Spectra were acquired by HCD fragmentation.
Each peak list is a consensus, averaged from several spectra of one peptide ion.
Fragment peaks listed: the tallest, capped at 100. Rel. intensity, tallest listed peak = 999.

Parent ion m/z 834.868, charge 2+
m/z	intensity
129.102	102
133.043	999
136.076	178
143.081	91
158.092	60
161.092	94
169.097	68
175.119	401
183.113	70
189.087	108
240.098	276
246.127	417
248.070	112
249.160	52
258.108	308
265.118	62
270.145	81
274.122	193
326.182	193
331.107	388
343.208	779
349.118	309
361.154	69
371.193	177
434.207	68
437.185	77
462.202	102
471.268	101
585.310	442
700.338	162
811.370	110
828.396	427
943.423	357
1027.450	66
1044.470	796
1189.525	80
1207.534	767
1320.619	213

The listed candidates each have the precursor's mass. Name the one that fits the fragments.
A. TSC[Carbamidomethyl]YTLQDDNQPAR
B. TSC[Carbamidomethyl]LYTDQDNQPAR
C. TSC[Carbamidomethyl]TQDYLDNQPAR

Choice B, TSC[Carbamidomethyl]LYTDQDNQPAR. Count of matched b and y ions: 9 for A, 13 for B and 8 for C.

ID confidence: secure
Peak identities:
mz,ion
133.043,immonium C(cam)
136.076,immonium Y
158.092,y1-NH3
161.092,a2
169.097,internal-PA
175.119,y1
189.087,b2
246.127,internal-C[Carbamidomethyl]L-CO
248.070,internal-SC[Carbamidomethyl]
265.118,internal-YT
274.122,internal-C[Carbamidomethyl]L
326.182,y3-NH3
331.107,b3-H2O
343.208,y3
349.118,b3
361.154,internal-SC[Carbamidomethyl]L
434.207,a4
437.185,internal-C[Carbamidomethyl]LY
462.202,b4
471.268,y4
585.310,y5
700.338,y6
811.370,y7-NH3
828.396,y7
943.423,y8
1027.450,y9-NH3
1044.470,y9
1189.525,y10-H2O
1207.534,y10
1320.619,y11